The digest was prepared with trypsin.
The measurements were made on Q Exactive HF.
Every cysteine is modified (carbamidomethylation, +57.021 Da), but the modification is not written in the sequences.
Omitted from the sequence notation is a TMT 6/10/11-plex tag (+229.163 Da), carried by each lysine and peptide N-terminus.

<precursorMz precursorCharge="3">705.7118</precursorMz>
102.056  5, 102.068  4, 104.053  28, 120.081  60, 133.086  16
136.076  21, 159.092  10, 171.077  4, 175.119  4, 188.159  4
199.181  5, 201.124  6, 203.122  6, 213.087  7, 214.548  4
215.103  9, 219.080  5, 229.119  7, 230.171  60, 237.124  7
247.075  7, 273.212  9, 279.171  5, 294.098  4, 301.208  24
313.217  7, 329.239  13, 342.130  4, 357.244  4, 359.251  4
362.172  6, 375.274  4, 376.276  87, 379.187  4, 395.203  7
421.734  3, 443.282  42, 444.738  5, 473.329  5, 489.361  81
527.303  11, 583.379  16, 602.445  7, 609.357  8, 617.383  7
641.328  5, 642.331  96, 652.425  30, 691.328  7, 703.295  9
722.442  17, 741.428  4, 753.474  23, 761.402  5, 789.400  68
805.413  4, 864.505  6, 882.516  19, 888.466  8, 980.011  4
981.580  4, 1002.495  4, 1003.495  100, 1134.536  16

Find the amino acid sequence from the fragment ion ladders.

Precursor at m/z 705.7118 and 3+, hence neutral mass 2114.114 Da.

Series: y; read from: C-terminus; start: water plus a proton (19.018):
y1 376.276: +357.258 = K(+229.16)
y2 489.361: +113.085 = L/I
y3 652.425: +163.064 = Y
y4 753.474: +101.049 = T
y5 882.516: +129.042 = E
y6 981.580: +99.064 = V
Taking the last y ion from MH+ leaves 1133.54 = a gap, not read here

b series, reading in from the N-terminus, initial value a proton (1.007):
b1 301.208: +300.201 = A with the terminal +229.16
b3 527.303: +226.095 = a gap that fits E + P (order open)
b4 642.331: +115.028 = D
b5 789.400: +147.069 = F
b6 888.466: +99.066 = V
b7 1003.495: +115.029 = D
b8 1134.536: +131.041 = M

Putting the steps together: A{226.095}DFVDMVETYLK. This is not a full sequence. L = Leu or Ile.

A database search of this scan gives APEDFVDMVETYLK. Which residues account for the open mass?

The gap of 226.095 is PE, calculated 226.095.
The whole peptide comes to 2114.101 Da, against 2114.114 measured.

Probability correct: 99%
Ions assigned:
imm E	102.056
imm M	104.053
imm F	120.081
imm Y	136.076
internal-VE-CO	201.124
internal-VD	215.103
internal-DM-CO	219.080
internal-VE	229.119
cleaved tag	230.171
internal-DM	247.075
a1	273.212
b1	301.208
internal-PED	342.130
y1-NH3	359.251
internal-DFV	362.172
y1	376.276
y2	489.361
b3	527.303
b4	642.331
y3	652.425
internal-PEDFVD	703.295
y4	753.474
a5	761.402
b5	789.400
y5-H2O	864.505
y5	882.516
b6	888.466
y6	981.580
b7	1003.495
b8	1134.536